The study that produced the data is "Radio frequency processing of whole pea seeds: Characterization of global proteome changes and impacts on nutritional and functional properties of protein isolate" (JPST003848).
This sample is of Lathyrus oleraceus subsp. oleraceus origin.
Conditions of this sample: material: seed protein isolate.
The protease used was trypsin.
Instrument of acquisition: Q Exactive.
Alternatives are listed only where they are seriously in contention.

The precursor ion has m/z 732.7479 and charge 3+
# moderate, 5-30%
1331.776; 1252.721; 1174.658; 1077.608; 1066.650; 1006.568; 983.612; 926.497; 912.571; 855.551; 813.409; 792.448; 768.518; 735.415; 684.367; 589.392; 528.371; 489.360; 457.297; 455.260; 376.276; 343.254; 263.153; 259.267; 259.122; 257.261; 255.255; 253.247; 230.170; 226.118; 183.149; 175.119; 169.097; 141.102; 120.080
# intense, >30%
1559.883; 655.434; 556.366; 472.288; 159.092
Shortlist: {"[TMT6plex]-LNVVLSGATWLEPDPISR": 0.99}
PTMs: a TMT 6/10/11-plex tag on the N-terminus
Precursor error: +3.0 ppm
Intensity explained: 63%
Bonds covered: 13 of 17
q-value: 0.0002
Fragment assignments: Imm-W (159.092) | y1 (175.119) | tag ion (230.170) | b1 (343.254) | y4-NH3 (455.260) | b2 (457.297) | y4 (472.288) | a3 (528.371) | b3 (556.366) | b4 (655.434) | y6 (684.367) | b5 (768.518) | y7 (813.409) | b6 (855.551) | b7 (912.571) | y8 (926.497) | b8 (983.612) | b9-H2O (1066.650) | b10-H2O (1252.721)